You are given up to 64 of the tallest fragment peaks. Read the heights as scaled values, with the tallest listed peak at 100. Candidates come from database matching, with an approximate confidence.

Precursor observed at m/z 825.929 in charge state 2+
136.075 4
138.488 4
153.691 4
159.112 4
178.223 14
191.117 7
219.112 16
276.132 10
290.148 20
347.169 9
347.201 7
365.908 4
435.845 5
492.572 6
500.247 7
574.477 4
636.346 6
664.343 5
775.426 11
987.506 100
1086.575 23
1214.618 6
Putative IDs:
#1 AFAFQVPDTLVDTAR | 0.99
Mods: none; Theoretical neutral mass: 1649.8413 Da; Intensity explained: 78%; Protein: Conserved transmembrane protein (MSMEI_4373, I7G5A6); Location: 107-121; Organism: Mycolicibacterium smegmatis; Observed mass: 1649.843 Da
Peak assignments:
- a2, 191.117
- b2, 219.112
- int. FQ, 276.132
- b3, 290.148
- int. AFQ, 347.169
- y3, 347.201
- a6, 636.346
- b6, 664.343
- y7, 775.426
- y9, 987.506
- y10, 1086.575

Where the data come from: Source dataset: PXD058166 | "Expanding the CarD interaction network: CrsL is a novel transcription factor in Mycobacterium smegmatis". Sample source (organism): Mycolicibacterium smegmatis. The sample: material: cells; genotype: ApeB-FLAG; treatment: anhydrotetracycline induction; dose: 10 ng/mL anhydrotetracycline; time: stationary phase (24 h); medium: Middlebrook 7H9 with 0.2% glycerol and 0.05% Tween 80; extract: anti-FLAG immunoprecipitation eluate. The proteins underwent trypsin digestion. Fragmentation: HCD; instrument: Orbitrap Fusion Lumos.